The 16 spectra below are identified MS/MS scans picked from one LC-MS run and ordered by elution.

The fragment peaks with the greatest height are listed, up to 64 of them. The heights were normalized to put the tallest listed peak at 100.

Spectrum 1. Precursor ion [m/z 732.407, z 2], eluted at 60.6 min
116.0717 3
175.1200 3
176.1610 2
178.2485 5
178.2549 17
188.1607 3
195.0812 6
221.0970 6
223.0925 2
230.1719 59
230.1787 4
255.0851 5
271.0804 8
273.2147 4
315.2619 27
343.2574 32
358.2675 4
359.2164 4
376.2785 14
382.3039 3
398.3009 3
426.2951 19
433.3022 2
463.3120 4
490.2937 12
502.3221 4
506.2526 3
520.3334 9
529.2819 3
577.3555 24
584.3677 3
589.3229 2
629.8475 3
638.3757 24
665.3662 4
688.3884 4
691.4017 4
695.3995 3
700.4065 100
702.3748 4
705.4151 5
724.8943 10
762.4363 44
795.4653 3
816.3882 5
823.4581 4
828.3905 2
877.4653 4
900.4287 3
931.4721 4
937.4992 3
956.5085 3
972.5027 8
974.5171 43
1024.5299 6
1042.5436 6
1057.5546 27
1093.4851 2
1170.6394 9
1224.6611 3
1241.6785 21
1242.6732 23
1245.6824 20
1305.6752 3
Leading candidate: (+229.16)-LM(+15.99)PDGQGGSK(+229.16) (99%)
Fragment ions:
230.1719,cleaved tag
315.2619,a(1)
343.2574,b(1)
358.2675,y(1)-H2O
376.2785,y(1)
426.2951,b(2)-CH4SO
463.3120,y(2)
490.2937,b(2)
502.3221,y(3)-H2O
520.3334,y(3)
577.3555,y(4)
638.3757,b(4)-CH4SO
688.3884,y(5)-NH3
695.3995,b(5)-CH4SO
700.4065,parent-CH4SO^2
702.3748,b(4)
705.4151,y(5)
762.4363,y(6)
823.4581,b(6)-CH4SO
877.4653,y(7)
937.4992,b(8)-CH4SO
956.5085,y(8)-H2O
974.5171,y(8)
1024.5299,b(9)-CH4SO
1057.5546,y(9)-CH4SO

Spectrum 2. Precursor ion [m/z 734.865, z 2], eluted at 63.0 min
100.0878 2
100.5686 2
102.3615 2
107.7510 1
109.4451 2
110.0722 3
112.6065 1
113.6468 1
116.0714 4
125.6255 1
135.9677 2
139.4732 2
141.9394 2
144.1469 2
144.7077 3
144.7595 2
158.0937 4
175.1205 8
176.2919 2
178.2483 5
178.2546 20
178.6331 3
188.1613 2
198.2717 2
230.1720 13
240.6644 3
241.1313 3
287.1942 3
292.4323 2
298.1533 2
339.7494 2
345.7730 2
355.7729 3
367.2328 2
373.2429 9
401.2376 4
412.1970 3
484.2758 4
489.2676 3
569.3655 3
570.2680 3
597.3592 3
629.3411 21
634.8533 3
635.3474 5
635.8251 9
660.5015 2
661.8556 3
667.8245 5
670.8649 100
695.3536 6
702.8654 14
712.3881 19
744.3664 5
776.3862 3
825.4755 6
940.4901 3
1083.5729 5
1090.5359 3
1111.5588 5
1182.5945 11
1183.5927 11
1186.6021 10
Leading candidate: (+229.16)-GNM(+15.99)LDLSGGGM(+15.99)R (90%)
Fragment ions:
158.0937,y(1)-NH3
175.1205,y(1)
230.1720,cleaved tag
287.1942,b(1)
373.2429,a(2)
401.2376,b(2)
484.2758,b(3)-CH4SO
597.3592,b(4)-CH4SO
629.3411,y(7)-CH4SO
702.8654,parent-CH4SO^2
712.3881,b(5)-CH4SO
744.3664,y(8)-CH4SO
776.3862,b(5)
825.4755,b(6)-CH4SO
1083.5729,b(10)-CH4SO

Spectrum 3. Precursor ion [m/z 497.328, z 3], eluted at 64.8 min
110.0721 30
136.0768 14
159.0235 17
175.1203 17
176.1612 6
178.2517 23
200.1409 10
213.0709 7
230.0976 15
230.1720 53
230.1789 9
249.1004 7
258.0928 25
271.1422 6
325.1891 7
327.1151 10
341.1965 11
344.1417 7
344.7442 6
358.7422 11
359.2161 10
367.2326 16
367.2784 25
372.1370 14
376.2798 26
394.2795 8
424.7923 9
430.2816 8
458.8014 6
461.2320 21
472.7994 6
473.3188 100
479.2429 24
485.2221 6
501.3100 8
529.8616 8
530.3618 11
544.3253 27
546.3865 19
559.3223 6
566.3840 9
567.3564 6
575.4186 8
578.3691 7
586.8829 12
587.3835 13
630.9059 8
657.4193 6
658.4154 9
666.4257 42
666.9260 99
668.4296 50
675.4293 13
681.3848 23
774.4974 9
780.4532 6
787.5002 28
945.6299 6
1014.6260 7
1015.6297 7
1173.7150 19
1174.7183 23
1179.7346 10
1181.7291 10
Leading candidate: (+229.16)-EK(+229.16)VEGIK(+229.16) (90%)
Fragment ions:
230.1720,cleaved tag
358.7422,b(2)^2
359.2161,b(1)
376.2798,y(1)
472.7994,b(4)^2
501.3100,b(5)^2
546.3865,y(3)
566.3840,y(6)^2
657.4193,y(4)-H2O
675.4293,y(4)
774.4974,y(5)

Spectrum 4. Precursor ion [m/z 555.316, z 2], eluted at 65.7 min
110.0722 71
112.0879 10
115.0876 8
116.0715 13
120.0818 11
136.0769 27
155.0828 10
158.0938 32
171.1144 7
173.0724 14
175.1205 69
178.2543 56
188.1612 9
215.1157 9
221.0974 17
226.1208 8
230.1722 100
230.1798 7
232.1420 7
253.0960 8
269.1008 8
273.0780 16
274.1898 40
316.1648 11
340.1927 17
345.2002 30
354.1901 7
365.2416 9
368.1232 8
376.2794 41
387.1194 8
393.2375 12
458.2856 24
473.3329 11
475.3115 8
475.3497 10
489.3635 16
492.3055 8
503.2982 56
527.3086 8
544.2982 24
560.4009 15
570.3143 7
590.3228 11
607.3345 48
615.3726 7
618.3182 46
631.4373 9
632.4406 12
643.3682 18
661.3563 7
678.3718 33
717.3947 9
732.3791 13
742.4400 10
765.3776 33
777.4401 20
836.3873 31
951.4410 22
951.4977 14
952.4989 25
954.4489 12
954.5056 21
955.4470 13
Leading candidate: (+229.16)-YVDAVTGR (99%)
Fragment ions:
112.0879,immonium R-NH3
136.0769,immonium Y
158.0938,y(1)-NH3
175.1205,y(1)
215.1157,y(2)-NH3
230.1722,cleaved tag
232.1420,y(2)
316.1648,y(3)-NH3
365.2416,a(1)
393.2375,b(1)
492.3055,b(2)
503.2982,y(5)
607.3345,b(3)
678.3718,b(4)
717.3947,y(7)
777.4401,b(5)

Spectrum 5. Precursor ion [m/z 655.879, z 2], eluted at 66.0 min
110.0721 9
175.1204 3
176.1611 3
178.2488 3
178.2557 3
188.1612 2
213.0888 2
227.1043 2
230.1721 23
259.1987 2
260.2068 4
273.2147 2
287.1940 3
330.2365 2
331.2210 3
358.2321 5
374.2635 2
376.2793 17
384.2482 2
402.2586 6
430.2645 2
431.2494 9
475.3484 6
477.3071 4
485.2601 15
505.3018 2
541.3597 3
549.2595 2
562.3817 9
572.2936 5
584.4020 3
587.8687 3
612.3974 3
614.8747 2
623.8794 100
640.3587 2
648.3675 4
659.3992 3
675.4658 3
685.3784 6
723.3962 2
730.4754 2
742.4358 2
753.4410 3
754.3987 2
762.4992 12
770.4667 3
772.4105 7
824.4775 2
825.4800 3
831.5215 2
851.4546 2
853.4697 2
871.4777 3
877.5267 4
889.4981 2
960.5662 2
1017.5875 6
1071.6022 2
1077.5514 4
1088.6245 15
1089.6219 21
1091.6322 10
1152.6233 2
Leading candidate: (+229.16)-GM(+15.99)DSISVK(+229.16) (90%)
Fragment ions:
230.1721,cleaved tag
259.1987,a(1)
287.1940,b(1)
376.2793,y(1)
430.2645,y(6)-H2O^2
475.3484,y(2)
485.2601,b(3)-CH4SO
549.2595,b(3)
562.3817,y(3)
572.2936,b(4)-CH4SO
623.8794,parent-CH4SO^2
675.4658,y(4)
685.3784,b(5)-CH4SO
762.4992,y(5)
772.4105,b(6)-CH4SO
871.4777,b(7)-CH4SO
877.5267,y(6)
960.5662,y(7)-CH4SO

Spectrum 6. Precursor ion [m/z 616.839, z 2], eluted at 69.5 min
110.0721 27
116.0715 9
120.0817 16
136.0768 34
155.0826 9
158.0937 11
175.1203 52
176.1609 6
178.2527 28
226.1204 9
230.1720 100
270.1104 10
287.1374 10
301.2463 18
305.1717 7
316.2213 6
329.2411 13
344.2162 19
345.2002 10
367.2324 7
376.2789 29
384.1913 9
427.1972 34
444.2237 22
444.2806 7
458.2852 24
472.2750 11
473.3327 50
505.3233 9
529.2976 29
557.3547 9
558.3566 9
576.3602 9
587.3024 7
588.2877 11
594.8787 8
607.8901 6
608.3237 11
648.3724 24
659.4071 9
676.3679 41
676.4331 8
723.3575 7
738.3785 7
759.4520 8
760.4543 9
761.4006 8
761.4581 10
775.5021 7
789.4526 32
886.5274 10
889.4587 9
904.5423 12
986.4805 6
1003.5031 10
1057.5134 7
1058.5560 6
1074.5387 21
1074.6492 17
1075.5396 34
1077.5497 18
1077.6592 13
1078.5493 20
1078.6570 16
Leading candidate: (+229.16)-NQGFLPGDR (99%)
Fragment ions:
120.0817,immonium F
158.0937,y(1)-NH3
175.1203,y(1)
230.1720,cleaved tag
270.1104,int(PGD)
316.2213,a(1)
344.2162,b(1)
427.1972,y(4)-NH3
444.2237,y(4)
444.2806,a(2)
472.2750,b(2)
529.2976,b(3)
608.3237,parent-NH3^2
648.3724,a(4)
676.3679,b(4)
761.4006,y(7)
761.4581,a(5)
789.4526,b(5)
889.4587,y(8)
1058.5560,b(8)

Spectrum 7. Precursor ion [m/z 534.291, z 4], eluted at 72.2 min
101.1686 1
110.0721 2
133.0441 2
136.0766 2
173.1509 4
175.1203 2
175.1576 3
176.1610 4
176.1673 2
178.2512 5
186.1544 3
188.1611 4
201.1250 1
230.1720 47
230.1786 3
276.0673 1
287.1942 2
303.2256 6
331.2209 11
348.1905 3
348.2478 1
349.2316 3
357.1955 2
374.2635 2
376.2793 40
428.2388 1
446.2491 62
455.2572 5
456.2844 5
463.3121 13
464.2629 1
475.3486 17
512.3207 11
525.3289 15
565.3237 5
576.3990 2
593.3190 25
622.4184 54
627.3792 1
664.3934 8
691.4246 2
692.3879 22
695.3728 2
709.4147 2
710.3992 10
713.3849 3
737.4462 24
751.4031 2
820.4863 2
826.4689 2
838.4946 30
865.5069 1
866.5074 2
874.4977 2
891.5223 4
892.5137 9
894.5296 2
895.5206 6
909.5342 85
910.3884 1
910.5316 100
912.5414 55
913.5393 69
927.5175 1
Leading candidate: (+229.16)-HTSGTITLC(+57.02)DQDISK(+229.16) (90%)
Fragment ions:
110.0721,immonium H
133.0441,immonium C(cam)
230.1720,cleaved tag
348.1905,b(5)-H2O^2
357.1955,b(5)^2
376.2793,y(1)
455.2572,b(7)-H2O^2
463.3121,y(2)
464.2629,b(7)^2
576.3990,y(3)
691.4246,y(4)
695.3728,b(5)-H2O
713.3849,b(5)
826.4689,b(6)
927.5175,b(7)

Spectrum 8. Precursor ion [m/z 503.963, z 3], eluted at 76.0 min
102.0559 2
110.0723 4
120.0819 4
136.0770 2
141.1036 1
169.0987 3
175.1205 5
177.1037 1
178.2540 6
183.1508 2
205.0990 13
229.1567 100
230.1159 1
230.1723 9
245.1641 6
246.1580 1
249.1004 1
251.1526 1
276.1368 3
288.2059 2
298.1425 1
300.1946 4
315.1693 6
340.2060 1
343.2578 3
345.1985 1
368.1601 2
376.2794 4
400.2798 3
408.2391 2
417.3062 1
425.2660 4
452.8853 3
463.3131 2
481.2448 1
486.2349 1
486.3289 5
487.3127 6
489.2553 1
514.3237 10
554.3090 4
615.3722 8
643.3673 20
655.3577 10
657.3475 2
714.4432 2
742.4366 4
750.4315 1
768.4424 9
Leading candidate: (+229.16)-IGNEVLTEHIR (99%)
Fragment ions:
102.0559,immonium E
110.0723,immonium H
175.1205,y(1)
230.1723,cleaved tag
288.2059,y(2)
343.2578,b(1)
368.1601,int(TEH)
400.2798,b(2)
408.2391,y(3)-NH3
425.2660,y(3)
481.2448,int(LTEH)
486.3289,a(3)
514.3237,b(3)
554.3090,y(4)
615.3722,a(4)
643.3673,b(4)
655.3577,y(5)
714.4432,a(5)
742.4366,b(5)
750.4315,y(6)-H2O
768.4424,y(6)

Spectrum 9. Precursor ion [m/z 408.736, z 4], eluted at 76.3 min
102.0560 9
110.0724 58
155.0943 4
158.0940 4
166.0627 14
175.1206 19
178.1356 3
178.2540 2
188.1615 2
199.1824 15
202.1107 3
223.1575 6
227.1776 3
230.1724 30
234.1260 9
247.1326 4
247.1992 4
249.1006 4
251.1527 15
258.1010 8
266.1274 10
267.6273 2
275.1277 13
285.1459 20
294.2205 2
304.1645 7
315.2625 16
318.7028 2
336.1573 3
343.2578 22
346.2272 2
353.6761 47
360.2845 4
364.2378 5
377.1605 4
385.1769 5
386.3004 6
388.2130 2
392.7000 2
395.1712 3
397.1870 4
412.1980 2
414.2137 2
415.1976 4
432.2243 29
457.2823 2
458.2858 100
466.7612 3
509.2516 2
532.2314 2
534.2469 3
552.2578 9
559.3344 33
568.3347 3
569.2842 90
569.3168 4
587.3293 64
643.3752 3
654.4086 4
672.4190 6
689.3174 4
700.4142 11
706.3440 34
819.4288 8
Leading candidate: (+229.16)-IDELIIHHQER (99%)
Fragment ions:
102.0560,immonium E
110.0724,immonium H
158.0940,y(1)-NH3
175.1206,y(1)
199.1824,int(LI-CO)
223.1575,int(IH-CO)
227.1776,int(LI)
230.1724,cleaved tag
247.1326,int(HH-CO)
251.1527,int(IH)
266.1274,int(HQ)
275.1277,int(HH)
285.1459,y(4)^2
304.1645,y(2)
315.2625,a(1)
343.2578,b(1)
353.6761,y(5)^2
364.2378,int(IIH)
377.1605,int(HQE-H2O)
388.2130,int(IHH)
395.1712,int(HQE)
414.2137,y(3)-H2O
415.1976,y(3)-NH3
432.2243,y(3)
458.2858,b(2)
466.7612,y(7)^2
532.2314,int(HHQE)
552.2578,y(4)-NH3
559.3344,a(3)
569.2842,y(4)
569.3168,b(3)-H2O
587.3293,b(3)
672.4190,a(4)
689.3174,y(5)-NH3
700.4142,b(4)
706.3440,y(5)
819.4288,y(6)

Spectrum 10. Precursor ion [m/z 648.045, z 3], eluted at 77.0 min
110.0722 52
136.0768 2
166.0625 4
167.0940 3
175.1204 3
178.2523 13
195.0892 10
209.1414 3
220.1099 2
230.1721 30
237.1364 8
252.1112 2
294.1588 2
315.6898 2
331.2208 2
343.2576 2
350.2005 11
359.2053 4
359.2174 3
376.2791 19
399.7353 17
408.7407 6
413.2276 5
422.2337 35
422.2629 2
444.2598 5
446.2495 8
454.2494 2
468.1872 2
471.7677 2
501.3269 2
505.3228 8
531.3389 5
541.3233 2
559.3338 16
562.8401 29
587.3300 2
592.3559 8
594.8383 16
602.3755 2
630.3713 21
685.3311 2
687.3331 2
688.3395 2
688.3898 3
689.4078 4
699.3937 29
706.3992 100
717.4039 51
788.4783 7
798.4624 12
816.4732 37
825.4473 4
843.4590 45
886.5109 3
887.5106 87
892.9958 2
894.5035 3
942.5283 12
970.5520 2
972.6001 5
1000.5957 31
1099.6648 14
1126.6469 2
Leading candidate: (+229.16)-ESIASVAIVHGGSEK(+229.16) (99%)
Fragment ions:
110.0722,immonium H
167.0940,int(HG-CO)
195.0892,int(HG)
209.1414,int(VH-CO)
230.1721,cleaved tag
237.1364,int(VH)
252.1112,int(HGG)
294.1588,int(VHG)
331.2208,a(1)
359.2174,b(1)
376.2791,y(1)
413.2276,y(6)-H2O^2
422.2337,y(6)^2
446.2495,b(2)
471.7677,y(7)^2
505.3228,y(2)
531.3389,a(3)
541.3233,b(3)-H2O
559.3338,b(3)
592.3559,y(3)
602.3755,a(4)
630.3713,b(4)
688.3898,y(5)-H2O
689.4078,a(5)
699.3937,b(5)-H2O
706.3992,y(5)
717.4039,b(5)
788.4783,a(6)
798.4624,b(6)-H2O
816.4732,b(6)
825.4473,y(6)-H2O
843.4590,y(6)
887.5106,b(7)
942.5283,y(7)
972.6001,a(8)
1000.5957,b(8)
1099.6648,b(9)
1126.6469,y(9)

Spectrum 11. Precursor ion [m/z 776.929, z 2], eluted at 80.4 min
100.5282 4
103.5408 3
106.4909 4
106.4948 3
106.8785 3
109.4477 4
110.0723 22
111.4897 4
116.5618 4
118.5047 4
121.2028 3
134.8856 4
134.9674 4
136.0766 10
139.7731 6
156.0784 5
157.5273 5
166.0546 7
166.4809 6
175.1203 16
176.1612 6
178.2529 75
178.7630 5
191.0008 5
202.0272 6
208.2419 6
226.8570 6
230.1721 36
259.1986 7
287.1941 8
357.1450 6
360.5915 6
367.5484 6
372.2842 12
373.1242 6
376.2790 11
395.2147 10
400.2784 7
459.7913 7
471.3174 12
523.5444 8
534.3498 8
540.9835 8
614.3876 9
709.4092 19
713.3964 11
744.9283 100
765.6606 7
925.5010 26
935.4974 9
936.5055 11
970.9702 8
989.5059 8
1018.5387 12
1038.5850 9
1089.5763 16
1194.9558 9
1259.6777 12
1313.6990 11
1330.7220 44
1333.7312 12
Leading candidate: (+229.16)-GLAM(+15.99)NGAEIIYR (90%)
Fragment ions:
136.0766,immonium Y
175.1203,y(1)
230.1721,cleaved tag
259.1986,a(1)
287.1941,b(1)
372.2842,a(2)
400.2784,b(2)
471.3174,b(3)
744.9283,parent-CH4SO^2
925.5010,b(8)-CH4SO
935.4974,y(8)
936.5055,y(8)+i
989.5059,b(8)
1018.5387,y(9)-CH4SO
1038.5850,b(9)-CH4SO
1089.5763,y(10)-CH4SO

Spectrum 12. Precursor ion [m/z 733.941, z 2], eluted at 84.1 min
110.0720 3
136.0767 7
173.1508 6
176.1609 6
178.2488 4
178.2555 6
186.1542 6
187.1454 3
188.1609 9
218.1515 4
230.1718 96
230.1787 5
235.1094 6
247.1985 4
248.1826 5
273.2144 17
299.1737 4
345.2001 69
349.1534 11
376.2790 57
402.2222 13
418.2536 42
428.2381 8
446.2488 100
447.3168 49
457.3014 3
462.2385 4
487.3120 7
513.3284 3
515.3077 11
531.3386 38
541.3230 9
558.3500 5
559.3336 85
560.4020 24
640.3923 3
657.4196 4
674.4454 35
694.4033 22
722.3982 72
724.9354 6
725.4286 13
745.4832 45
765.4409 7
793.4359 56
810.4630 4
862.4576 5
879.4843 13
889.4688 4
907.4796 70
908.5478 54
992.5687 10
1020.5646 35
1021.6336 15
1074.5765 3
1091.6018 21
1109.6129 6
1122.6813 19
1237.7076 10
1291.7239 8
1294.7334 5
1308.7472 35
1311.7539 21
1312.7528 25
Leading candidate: (+229.16)-DTIYANLAK(+229.16) (99%)
Fragment ions:
136.0767,immonium Y
230.1718,cleaved tag
235.1094,int(YA)
299.1737,int(ANL)
345.2001,b(1)
349.1534,int(YAN)
376.2790,y(1)
418.2536,a(2)
428.2381,b(2)-H2O
446.2488,b(2)
447.3168,y(2)
462.2385,int(IYAN)
531.3386,a(3)
541.3230,b(3)-H2O
559.3336,b(3)
560.4020,y(3)
657.4196,y(4)-NH3
674.4454,y(4)
694.4033,a(4)
722.3982,b(4)
724.9354,parent-H2O^2
725.4286,parent-NH3^2
745.4832,y(5)
765.4409,a(5)
793.4359,b(5)
879.4843,a(6)
889.4688,b(6)-H2O
907.4796,b(6)
908.5478,y(6)
992.5687,a(7)
1020.5646,b(7)
1021.6336,y(7)
1074.5765,b(8)-NH3
1091.6018,b(8)
1122.6813,y(8)

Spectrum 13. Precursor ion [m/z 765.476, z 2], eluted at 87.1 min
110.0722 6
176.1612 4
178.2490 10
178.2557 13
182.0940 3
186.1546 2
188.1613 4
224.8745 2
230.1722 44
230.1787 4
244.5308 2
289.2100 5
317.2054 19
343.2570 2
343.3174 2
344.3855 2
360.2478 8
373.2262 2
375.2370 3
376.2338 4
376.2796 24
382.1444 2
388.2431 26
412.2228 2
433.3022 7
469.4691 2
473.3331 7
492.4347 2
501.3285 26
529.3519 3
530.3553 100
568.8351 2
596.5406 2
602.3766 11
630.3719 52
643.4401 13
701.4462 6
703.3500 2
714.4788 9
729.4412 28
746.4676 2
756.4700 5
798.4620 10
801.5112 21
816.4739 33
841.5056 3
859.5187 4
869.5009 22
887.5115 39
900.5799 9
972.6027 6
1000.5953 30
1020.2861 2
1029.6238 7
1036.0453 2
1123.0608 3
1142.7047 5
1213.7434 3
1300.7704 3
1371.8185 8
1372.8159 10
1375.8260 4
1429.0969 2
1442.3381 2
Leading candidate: (+229.16)-SALEVSALPGK(+229.16) (99%)
Fragment ions:
230.1722,cleaved tag
289.2100,a(1)
317.2054,b(1)
360.2478,a(2)
376.2796,y(1)
388.2431,b(2)
433.3022,y(2)
473.3331,a(3)
501.3285,b(3)
530.3553,y(3)
602.3766,a(4)
630.3719,b(4)
643.4401,y(4)
701.4462,a(5)
714.4788,y(5)
729.4412,b(5)
756.4700,parent-H2O^2
798.4620,b(6)-H2O
801.5112,y(6)
816.4739,b(6)
859.5187,a(7)
869.5009,b(7)-H2O
887.5115,b(7)
900.5799,y(7)
972.6027,a(8)
1000.5953,b(8)
1029.6238,y(8)
1142.7047,y(9)
1213.7434,y(10)

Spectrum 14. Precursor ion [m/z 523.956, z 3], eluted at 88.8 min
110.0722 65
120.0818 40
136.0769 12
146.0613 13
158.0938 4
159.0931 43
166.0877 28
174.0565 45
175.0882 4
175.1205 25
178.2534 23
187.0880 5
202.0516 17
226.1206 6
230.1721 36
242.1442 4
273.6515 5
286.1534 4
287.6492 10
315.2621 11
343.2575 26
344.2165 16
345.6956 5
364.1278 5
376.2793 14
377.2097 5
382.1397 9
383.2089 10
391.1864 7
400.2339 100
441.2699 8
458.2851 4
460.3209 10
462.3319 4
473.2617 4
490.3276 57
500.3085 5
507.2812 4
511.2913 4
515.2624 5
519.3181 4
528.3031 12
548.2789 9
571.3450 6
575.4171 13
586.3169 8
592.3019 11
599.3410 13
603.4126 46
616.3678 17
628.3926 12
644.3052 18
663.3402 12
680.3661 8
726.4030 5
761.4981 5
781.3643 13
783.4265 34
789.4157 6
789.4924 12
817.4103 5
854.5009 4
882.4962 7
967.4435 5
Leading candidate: (+229.16)-IFIWHEDPQR (99%)
Fragment ions:
110.0722,immonium H
120.0818,immonium F
158.0938,y(1)-NH3
159.0931,immonium W
175.1205,y(1)
226.1206,int(PQ)
230.1721,cleaved tag
286.1534,y(2)-NH3
315.2621,a(1)
343.2575,b(1)
364.1278,int(HED-H2O)
382.1397,int(HED)
383.2089,y(3)-NH3
391.1864,y(6)^2
400.2339,y(3)
462.3319,a(2)
490.3276,b(2)
515.2624,y(4)
528.3031,b(6)^2
575.4171,a(3)
603.4126,b(3)
644.3052,y(5)
761.4981,a(4)
781.3643,y(6)
789.4924,b(4)
967.4435,y(7)

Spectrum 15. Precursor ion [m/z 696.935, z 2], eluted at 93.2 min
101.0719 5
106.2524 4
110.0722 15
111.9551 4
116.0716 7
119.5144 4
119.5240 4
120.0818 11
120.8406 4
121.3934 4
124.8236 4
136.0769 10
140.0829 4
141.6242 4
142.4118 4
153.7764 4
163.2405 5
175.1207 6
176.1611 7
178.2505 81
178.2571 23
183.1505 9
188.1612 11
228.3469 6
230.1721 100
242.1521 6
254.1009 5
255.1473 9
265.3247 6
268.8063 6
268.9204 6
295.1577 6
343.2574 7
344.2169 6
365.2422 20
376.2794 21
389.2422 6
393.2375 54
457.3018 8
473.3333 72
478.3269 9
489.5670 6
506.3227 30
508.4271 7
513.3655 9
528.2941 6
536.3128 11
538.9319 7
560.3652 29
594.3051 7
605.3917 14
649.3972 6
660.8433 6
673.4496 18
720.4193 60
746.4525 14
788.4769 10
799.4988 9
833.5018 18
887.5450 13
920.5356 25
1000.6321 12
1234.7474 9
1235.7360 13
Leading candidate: (+229.16)-YIVDLSPK(+229.16) (99%)
Fragment ions:
136.0769,immonium Y
230.1721,cleaved tag
365.2422,a(1)
376.2794,y(1)
393.2375,b(1)
473.3333,y(2)
478.3269,a(2)
506.3227,b(2)
560.3652,y(3)
605.3917,b(3)
673.4496,y(4)
720.4193,b(4)
788.4769,y(5)
833.5018,b(5)
887.5450,y(6)
920.5356,b(6)
1000.6321,y(7)

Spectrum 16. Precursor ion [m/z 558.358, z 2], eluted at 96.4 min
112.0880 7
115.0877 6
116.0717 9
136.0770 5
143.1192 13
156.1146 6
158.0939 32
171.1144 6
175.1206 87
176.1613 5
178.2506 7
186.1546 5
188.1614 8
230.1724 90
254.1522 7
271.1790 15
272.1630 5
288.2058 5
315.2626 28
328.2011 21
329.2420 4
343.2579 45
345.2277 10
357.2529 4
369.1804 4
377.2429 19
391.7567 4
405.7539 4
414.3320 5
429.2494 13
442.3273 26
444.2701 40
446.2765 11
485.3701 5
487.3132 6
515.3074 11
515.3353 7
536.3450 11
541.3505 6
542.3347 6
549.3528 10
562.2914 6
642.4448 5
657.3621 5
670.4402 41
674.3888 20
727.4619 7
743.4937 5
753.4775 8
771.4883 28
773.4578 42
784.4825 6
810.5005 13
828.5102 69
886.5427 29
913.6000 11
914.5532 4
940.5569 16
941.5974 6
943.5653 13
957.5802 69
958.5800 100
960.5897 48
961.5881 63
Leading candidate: (+229.16)-LVDLTGLR (99%)
Fragment ions:
112.0880,immonium R-NH3
143.1192,int(GL-CO)
158.0939,y(1)-NH3
171.1144,int(GL)
175.1206,y(1)
230.1724,cleaved tag
254.1522,int(LTG-H2O)
271.1790,y(2)-NH3
272.1630,int(LTG)
288.2058,y(2)
315.2626,a(1)
328.2011,y(3)-NH3
343.2579,b(1)
345.2277,y(3)
414.3320,a(2)
429.2494,y(4)-NH3
442.3273,b(2)
446.2765,y(4)
541.3505,y(5)-H2O
542.3347,y(5)-NH3
549.3528,parent-H2O^2
642.4448,a(4)
657.3621,y(6)-NH3
670.4402,b(4)
674.3888,y(6)
743.4937,a(5)
753.4775,b(5)-H2O
771.4883,b(5)
773.4578,y(7)
810.5005,b(6)-H2O
828.5102,b(6)
913.6000,a(7)
941.5974,b(7)

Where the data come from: In terms of species, the sample is from Desulfitobacterium hafniense DCB-2. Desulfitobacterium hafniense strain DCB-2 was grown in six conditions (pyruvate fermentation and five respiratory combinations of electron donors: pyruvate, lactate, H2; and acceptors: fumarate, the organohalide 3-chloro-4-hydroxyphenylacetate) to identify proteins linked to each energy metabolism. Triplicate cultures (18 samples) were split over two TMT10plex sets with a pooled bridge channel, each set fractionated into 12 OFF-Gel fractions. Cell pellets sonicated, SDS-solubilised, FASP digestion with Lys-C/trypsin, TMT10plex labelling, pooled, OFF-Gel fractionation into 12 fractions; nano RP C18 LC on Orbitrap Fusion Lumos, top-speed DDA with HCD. Sample conditions: strain: DCB-2; material: cells; extract: OFF-Gel peptide fraction; fraction: 04. Protein digestion was performed with trypsin. The instrument was Orbitrap Fusion Lumos, and the fragmentation method was HCD.